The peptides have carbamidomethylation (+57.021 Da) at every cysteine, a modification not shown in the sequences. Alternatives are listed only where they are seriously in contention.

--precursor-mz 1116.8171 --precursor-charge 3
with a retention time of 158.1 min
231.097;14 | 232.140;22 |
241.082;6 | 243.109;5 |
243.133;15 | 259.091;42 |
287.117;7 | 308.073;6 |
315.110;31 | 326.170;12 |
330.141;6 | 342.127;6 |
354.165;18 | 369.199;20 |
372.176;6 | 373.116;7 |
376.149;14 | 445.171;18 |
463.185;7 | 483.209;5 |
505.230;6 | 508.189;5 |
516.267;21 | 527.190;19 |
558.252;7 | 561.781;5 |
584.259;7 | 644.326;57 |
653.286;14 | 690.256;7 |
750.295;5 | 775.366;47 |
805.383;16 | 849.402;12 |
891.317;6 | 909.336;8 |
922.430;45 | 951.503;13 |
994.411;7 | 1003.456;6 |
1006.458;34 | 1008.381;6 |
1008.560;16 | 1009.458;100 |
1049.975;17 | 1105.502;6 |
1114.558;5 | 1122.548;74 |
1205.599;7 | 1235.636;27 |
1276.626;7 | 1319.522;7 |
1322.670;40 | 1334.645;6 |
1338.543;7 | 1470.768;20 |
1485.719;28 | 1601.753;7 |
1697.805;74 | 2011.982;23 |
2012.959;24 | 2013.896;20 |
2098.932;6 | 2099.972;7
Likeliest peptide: EELETCM[+15.9949]VNQSPGCPDYSILSFMGAFHGR
Match confidence: confident, 99%
Molecular formula: C142H214N38O48S4
Precursor mass error: -1.8 ppm
Intensity explained: 77%
Bonds covered: 18 of 28
Protein's organism: Mus musculus
Order taken from the database: E4-M7, N9-Q10, P12-C14, P15-D16, G24-A25, G28-R29
Fragment ions:
231.097;14 <a2> | 232.140;22 <y2> |
241.082;6 <b2-H2O> | 243.109;5 <internal-NQ> |
243.133;15 <internal-EL> | 259.091;42 <b2> |
287.117;7 <?> | 308.073;6 <internal-CM[+15.9949]> |
315.110;31 <internal-PGC> | 326.170;12 <?> |
330.141;6 <internal-NQS> | 342.127;6 <?> |
354.165;18 <b3-H2O> | 369.199;20 <y3> |
372.176;6 <b3> | 373.116;7 <internal-CPD> |
376.149;14 <internal-PDY> | 445.171;18 <?> |
463.185;7 <?> | 483.209;5 <b4-H2O> |
505.230;6 <y9²⁺> | 508.189;5 <internal-TCM[+15.9949]V> |
516.267;21 <y4> | 527.190;19 <internal-PGCPD> |
558.252;7 <?> | 561.781;5 <y10²⁺> |
584.259;7 <b5-H2O> | 644.326;57 <y6> |
653.286;14 <?> | 690.256;7 <internal-PGCPDY> |
750.295;5 <?> | 775.366;47 <y7> |
805.383;16 <?> | 849.402;12 <y15²⁺> |
891.317;6 <b7-H2O> | 909.336;8 <b7> |
922.430;45 <y8> | 951.503;13 <?> |
994.411;7 <?> | 1003.456;6 <?> |
1006.458;34 <y18²⁺> | 1008.381;6 <b8> |
1008.560;16 <?> | 1009.458;100 <y9> |
1049.975;17 <y19²⁺> | 1105.502;6 <y20-NH3²⁺> |
1114.558;5 <?> | 1122.548;74 <y10> |
1205.599;7 <?> | 1235.636;27 <y11> |
1276.626;7 <?> | 1319.522;7 <b11-H2O> |
1322.670;40 <y12> | 1334.645;6 <?> |
1338.543;7 <?> | 1470.768;20 <?> |
1485.719;28 <y13> | 1601.753;7 <?> |
1697.805;74 <y15> | 2011.982;23 <?> |
2012.959;24 <?> | 2013.896;20 <?> |
2098.932;6 <y19> | 2099.972;7 <?>

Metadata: Sample organism: Mus musculus. Protein cleavage by trypsin. Spectra from Q Exactive, fragmentation method HCD.